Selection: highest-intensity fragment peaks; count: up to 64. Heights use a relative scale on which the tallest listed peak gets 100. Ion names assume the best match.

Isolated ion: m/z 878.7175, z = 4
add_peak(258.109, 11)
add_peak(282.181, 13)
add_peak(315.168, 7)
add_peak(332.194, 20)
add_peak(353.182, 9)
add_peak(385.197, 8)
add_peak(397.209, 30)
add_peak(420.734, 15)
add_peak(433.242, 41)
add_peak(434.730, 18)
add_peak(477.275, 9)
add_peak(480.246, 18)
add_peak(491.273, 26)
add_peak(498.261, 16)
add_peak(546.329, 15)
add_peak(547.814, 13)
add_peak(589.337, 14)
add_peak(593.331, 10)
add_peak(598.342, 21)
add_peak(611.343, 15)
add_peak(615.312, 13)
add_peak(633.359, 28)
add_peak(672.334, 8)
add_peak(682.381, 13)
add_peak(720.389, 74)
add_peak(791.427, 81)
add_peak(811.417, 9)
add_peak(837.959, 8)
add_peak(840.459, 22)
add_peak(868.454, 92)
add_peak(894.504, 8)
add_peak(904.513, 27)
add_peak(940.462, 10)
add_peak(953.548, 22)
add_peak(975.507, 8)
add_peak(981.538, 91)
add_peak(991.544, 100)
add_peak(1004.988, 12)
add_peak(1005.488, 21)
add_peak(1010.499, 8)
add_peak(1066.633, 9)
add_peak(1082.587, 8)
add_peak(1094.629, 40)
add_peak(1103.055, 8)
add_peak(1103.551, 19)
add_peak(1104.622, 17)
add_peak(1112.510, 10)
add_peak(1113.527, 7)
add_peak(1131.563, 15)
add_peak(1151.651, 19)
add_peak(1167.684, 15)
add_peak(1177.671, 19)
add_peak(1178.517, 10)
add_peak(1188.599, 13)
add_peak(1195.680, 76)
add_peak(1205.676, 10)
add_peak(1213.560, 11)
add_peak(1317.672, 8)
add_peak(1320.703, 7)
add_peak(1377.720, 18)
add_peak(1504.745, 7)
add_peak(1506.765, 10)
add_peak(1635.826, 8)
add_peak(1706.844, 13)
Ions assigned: 991.544 [y(10)] | 868.454 [b(8)] | 981.538 [b(9)] | 791.427 [y(8)] | 1195.680 [b(11)] | 720.389 [y(7)] | 433.242 [y(4)] | 1094.629 [b(10)] | 397.209 [int. PLAD] | 633.359 [y(6)] | 904.513 [y(9)] | 491.273 [b(9) 2+] | 953.548 [a(9)] | 840.459 [a(8)] | 598.342 [b(11) 2+] | 332.194 [y(3)] | 1177.671 [b(11)-H2O] | 1377.720 [y(14)] | 434.730 [b(8) 2+] | 1104.622 [y(11)] | 498.261 [int. PLADT] | 546.329 [y(5)] | 611.343 [int. PLADTI] | 589.337 [b(11)-H2O 2+] | 615.312 [b(5)] | 1706.844 [y(17)] | 282.181 [int. PLA] | 547.814 [b(10) 2+] | 1506.765 [y(15)] | 1205.676 [y(12)] | 1066.633 [a(10)] | 894.504 [b(17)-H2O 2+] | 672.334 [b(6)] | 385.197 [b(7) 2+] | 1635.826 [y(16)] | 837.959 [b(16)-H2O 2+] | 315.168 [y(3)-NH3] | 1320.703 [y(13)]
Assignment: SLREEGPVILTPLADTIAEEGDTISLASSITNAK
Probability correct: 0.99
Modifications: none | Molecular formula: C151H255N39O56 | Calculated monoisotopic mass: 3510.8305 Da | Mass error: +3.0 ppm | Share of listed intensity explained: 78% | Bonds covered: 22 of 33 | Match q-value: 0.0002 | Neutral mass: 3510.841 Da | Stretches of unproven order: S1-E5, P12-I17, N32-K34

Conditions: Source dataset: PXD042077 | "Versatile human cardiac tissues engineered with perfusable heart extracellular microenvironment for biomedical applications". The analysed material came from Sus scrofa domesticus. Experimental condition: material: decellularized heart extracellular matrix hydrogel. The protease used was trypsin. Instrument: Q Exactive HF; fragmentation: HCD.